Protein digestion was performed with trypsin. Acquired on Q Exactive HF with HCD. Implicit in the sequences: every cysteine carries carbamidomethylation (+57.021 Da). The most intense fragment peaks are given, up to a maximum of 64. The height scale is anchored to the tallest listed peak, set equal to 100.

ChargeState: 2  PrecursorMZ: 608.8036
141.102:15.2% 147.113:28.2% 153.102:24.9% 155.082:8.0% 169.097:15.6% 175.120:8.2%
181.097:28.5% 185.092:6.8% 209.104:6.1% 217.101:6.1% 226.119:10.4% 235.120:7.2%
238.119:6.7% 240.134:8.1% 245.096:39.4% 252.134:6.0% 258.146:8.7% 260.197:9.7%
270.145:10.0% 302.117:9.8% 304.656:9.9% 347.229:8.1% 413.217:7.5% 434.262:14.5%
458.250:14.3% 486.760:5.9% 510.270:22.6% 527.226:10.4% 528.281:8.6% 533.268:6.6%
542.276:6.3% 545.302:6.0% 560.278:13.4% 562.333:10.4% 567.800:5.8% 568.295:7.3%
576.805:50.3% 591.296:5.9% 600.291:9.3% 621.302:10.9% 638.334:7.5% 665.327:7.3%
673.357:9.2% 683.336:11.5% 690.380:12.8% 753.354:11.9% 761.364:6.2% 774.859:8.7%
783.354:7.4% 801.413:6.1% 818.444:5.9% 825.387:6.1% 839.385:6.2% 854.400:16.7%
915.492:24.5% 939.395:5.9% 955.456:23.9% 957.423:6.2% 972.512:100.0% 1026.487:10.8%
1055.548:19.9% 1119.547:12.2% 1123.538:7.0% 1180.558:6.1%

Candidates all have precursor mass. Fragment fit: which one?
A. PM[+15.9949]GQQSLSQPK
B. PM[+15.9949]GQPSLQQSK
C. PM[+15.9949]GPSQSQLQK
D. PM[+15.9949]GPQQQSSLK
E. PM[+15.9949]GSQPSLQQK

PM[+15.9949]GPQQQSSLK, listed as D. Count of matched b and y ions: 9 for A, 11 for B, 10 for C, 16 for D and 9 for E.

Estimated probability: 99%
Assigned peaks:
147.113	y1
155.082	int GP
181.097	b2-CH4SO
217.101	a2
226.119	int PQ
238.119	b3-CH4SO
245.096	b2
260.197	y2
302.117	b3
347.229	y3
434.262	y4
458.250	y8++
486.760	y9++
527.226	b5
528.281	y10-CH4SO++
560.278	y10++
576.805	prec-CH4SO++
600.291	prec-NH3++
673.357	y6-NH3
690.380	y6
783.354	b7
801.413	y7-NH3
818.444	y7
915.492	y8
939.395	b9-H2O
972.512	y9
1055.548	y10-CH4SO
1119.547	y10